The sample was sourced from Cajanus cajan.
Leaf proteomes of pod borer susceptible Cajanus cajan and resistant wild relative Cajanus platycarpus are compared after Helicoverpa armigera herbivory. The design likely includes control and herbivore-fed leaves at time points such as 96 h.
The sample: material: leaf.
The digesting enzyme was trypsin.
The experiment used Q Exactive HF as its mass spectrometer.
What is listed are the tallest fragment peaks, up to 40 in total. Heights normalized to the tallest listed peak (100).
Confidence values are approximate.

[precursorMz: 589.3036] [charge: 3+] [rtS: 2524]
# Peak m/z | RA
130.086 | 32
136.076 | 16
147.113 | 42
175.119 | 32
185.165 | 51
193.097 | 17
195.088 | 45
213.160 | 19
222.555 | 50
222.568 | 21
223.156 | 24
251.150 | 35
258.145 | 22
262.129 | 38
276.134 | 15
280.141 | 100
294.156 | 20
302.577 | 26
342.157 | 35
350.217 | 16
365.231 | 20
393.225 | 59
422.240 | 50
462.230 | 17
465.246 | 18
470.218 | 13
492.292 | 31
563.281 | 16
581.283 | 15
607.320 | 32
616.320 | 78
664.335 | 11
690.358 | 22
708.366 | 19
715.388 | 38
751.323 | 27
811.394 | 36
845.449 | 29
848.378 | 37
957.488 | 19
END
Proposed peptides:
1. AAHLVDTTNQVGHFQK 0.99
PTMs: none | Formula: C77H120N24O24 | Theoretical neutral mass: 1764.8907 Da | Share of listed intensity explained: 73% | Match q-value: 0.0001 | Observed mass: 1764.889 Da | Order taken from the database: A1-H3, G12-H13, F14-Q15
Interpreted peaks:
mz,ion
130.09,y1-NH3
147.11,y1
185.17,internal-LV-CO
195.09,internal-GH
213.16,internal-LV
223.16,internal-HL-CO
251.15,internal-HL
258.15,y2-NH3
262.13,b3-H2O
276.13,internal-FQ
280.14,b3
294.16,internal-VGH
342.16,internal-GHF
350.22,internal-HLV
365.23,a4
393.23,b4
422.24,y3
462.23,b9^2+
465.25,internal-HLVD
470.22,internal-GHFQ
492.29,b5
607.32,b6
616.32,y5
690.36,b7-H2O
708.37,b7
715.39,y6
957.49,y8